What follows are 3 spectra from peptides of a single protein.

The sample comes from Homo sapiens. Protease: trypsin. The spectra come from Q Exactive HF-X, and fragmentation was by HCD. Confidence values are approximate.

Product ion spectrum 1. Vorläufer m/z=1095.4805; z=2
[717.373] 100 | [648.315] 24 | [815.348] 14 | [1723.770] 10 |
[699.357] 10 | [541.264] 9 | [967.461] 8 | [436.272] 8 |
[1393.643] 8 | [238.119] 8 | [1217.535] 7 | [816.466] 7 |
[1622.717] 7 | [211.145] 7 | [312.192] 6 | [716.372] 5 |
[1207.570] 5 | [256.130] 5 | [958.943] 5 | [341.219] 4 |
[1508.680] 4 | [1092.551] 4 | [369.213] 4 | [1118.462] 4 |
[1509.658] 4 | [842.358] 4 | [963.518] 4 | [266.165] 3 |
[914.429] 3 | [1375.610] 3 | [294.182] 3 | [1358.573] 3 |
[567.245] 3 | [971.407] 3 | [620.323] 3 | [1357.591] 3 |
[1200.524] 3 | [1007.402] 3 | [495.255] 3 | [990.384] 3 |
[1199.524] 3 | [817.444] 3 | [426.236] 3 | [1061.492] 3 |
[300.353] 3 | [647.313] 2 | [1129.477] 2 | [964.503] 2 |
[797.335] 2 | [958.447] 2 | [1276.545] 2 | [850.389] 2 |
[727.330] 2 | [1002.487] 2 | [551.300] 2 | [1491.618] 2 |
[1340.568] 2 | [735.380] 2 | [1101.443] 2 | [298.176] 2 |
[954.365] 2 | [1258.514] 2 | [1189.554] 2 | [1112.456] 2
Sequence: ASPITNDGEDEFVPS[Phospho]DGLDK[Label:2H(4)]
Probability: 99%
Fragment annotation:
- 211.145: internal PI
- 238.119: b3-H2O+
- 256.130: b3+
- 266.165: y2+
- 294.182: internal PIT-H2O
- 298.176: internal SPI
- 312.192: internal PIT
- 341.219: a4+
- 369.213: b4+
- 426.236: internal PITN
- 436.272: y4+
- 541.264: internal PITND
- 551.300: y5+
- 620.323: y6-H3PO4+
- 717.373: y7-H3PO4+
- 797.335: y7-H2O+
- 815.348: y7+
- 914.429: y8+
- 963.518: y9-H3PO4+
- 967.461: y18-H3PO4++
- 1061.492: y9+
- 1092.551: y10-H3PO4+
- 1112.456: b11-NH3+
- 1129.477: b11+
- 1207.570: y11-H3PO4+
- 1258.514: b12-H2O+
- 1276.545: b12+
- 1357.591: b13-H2O+
- 1358.573: b13-NH3+
- 1375.610: b13+
- 1393.643: y13-H3PO4+
- 1491.618: y13+
- 1508.680: y14-H3PO4+
- 1622.717: y15-H3PO4+
- 1723.770: y16-H3PO4+

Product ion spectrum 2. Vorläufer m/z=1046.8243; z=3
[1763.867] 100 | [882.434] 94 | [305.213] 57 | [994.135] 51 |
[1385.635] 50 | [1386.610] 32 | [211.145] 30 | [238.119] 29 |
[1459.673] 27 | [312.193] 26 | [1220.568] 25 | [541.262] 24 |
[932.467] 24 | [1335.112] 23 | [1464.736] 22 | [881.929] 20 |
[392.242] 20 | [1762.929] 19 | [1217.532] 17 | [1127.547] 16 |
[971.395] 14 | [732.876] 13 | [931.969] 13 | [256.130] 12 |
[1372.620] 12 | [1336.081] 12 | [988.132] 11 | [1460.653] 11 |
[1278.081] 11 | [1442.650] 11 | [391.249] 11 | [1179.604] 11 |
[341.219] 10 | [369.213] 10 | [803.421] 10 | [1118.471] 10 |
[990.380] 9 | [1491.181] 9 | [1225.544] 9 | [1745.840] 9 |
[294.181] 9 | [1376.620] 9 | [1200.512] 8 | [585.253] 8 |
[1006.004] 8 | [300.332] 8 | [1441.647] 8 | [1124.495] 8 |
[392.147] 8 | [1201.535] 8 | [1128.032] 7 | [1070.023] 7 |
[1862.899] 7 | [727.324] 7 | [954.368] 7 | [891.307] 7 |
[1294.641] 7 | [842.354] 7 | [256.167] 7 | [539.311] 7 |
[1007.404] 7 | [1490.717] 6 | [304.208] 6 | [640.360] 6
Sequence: ASPITNDGEDEFVPSDGLDK[Label:2H(4)]DEYTFSPGK[Label:2H(4)]
Probability: 99%
Fragment annotation:
- 211.145: internal PI
- 238.119: b3-H2O+
- 256.130: b3+
- 294.181: internal PIT-H2O
- 305.213: y3+
- 312.193: internal PIT
- 341.219: a4+
- 369.213: b4+
- 392.147: internal DEF
- 392.242: y4+
- 539.311: y5+
- 541.262: internal PITND
- 585.253: internal PSDGLD
- 640.360: y6+
- 732.876: y13++
- 803.421: y7+
- 882.434: y16++
- 931.969: y17++
- 932.467: y8+
- 994.135: y27+++
- 1070.023: y19++
- 1127.547: y20++
- 1179.604: y10+
- 1220.568: y22++
- 1278.081: y23++
- 1294.641: y11+
- 1335.112: y24++
- 1376.620: y25-H2O++
- 1385.635: y25++
- 1464.736: y13+
- 1490.717: y27++
- 1745.840: y16-H2O+
- 1763.867: y16+

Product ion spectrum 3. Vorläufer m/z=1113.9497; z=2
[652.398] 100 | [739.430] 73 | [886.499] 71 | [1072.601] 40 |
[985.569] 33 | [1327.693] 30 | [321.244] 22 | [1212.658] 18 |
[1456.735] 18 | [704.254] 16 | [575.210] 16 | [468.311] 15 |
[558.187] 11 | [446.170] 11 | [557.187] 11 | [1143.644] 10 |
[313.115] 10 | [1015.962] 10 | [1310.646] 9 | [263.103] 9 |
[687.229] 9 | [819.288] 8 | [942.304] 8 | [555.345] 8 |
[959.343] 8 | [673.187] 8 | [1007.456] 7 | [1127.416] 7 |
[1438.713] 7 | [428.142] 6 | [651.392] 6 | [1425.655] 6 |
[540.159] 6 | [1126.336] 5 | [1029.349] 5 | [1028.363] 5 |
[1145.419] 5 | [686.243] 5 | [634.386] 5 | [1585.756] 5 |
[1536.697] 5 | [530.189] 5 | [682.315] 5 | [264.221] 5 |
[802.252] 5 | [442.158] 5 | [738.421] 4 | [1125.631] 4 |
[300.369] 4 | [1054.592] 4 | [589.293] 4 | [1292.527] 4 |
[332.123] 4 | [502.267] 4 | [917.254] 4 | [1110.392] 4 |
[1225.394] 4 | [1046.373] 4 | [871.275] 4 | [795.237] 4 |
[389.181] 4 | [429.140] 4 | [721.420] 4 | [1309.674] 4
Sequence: FDS[Phospho]NEEDS[Phospho]ASVFSPSFGLK[Label:2H(4)]
Probability: 95%
Fragment annotation:
- 263.103: b2+
- 264.221: y2+
- 321.244: y3+
- 332.123: b3-H3PO4+
- 389.181: internal PSFG
- 446.170: b4-H3PO4+
- 468.311: y4+
- 502.267: internal PSFGL
- 555.345: y5+
- 575.210: b5-H3PO4+
- 634.386: y6-H2O+
- 652.398: y6+
- 673.187: b5+
- 704.254: b6-H3PO4+
- 721.420: y7-H2O+
- 739.430: y7+
- 819.288: b7-H3PO4+
- 886.499: y8+
- 917.254: b7+
- 985.569: y9+
- 1054.592: y10-H2O+
- 1072.601: y10+
- 1125.631: y11-H2O+
- 1143.644: y11+
- 1212.658: y12-H3PO4+
- 1310.646: y12+
- 1327.693: y13-H3PO4+
- 1425.655: y13+
- 1456.735: y14-H3PO4+
- 1536.697: y14-H2O+

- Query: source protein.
  DNA topoisomerase 2-beta (TOP2B, Q02880).